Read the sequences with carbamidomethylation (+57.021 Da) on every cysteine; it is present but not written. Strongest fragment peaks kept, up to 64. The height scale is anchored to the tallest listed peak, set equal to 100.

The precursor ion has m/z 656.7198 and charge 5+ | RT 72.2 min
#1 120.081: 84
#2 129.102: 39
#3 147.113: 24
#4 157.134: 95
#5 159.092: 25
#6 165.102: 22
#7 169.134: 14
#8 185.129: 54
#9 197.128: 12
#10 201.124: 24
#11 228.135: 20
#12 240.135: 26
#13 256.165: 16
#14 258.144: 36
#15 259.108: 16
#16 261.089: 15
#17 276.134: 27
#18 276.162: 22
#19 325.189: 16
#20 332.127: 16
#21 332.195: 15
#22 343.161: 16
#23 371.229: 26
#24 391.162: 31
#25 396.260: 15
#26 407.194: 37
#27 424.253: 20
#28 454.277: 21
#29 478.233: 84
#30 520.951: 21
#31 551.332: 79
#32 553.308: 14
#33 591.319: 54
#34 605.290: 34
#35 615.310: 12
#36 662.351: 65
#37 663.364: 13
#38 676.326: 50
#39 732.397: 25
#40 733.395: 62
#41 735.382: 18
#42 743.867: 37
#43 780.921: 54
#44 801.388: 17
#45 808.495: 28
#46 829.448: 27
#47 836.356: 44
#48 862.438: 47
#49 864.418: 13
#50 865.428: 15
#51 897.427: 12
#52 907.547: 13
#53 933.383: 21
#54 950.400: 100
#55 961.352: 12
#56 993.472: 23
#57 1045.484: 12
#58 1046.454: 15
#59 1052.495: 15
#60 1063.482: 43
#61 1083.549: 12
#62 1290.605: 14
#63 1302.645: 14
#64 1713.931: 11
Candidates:
  ALFQDVQKPSQDEWGKTQEAMEAALAMEK	0.90
Modifications: none
Precursor neutral mass: 3278.563 Da
Peak assignments: F immonium 120.081, y1-H2O 129.102, y1 147.113, a2 157.134, W immonium 159.092, b2 185.129, internal VQ 228.135, internal AAL 256.165, y2-H2O 258.144, internal ME 261.089, internal FQ 276.134, internal EAM 332.127, b3 332.195, internal QDV 343.161, internal FQD 391.162, y3 407.194, y4 478.233, y5 591.319, y6 662.351, y7 733.395, b13 2+ 743.867, y8 862.438, b15 2+ 865.428, y16 2+ 897.427, y9 993.472
Another precursor seems to contribute: ISLGLPVGAVINCADNTGAK [z=3] - b2 201.124, b4 371.229, y6 605.290, y7 676.326, b9 808.495, y8 836.356, y9 950.400, y10 1063.482, y13 1290.605

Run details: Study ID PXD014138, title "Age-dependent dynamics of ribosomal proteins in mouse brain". The sample is from Mus musculus. Recorded for this sample: strain: CD-1 IGS. Digestion of the proteins employed trypsin. The mass spectrometer used for acquisition was Orbitrap Fusion.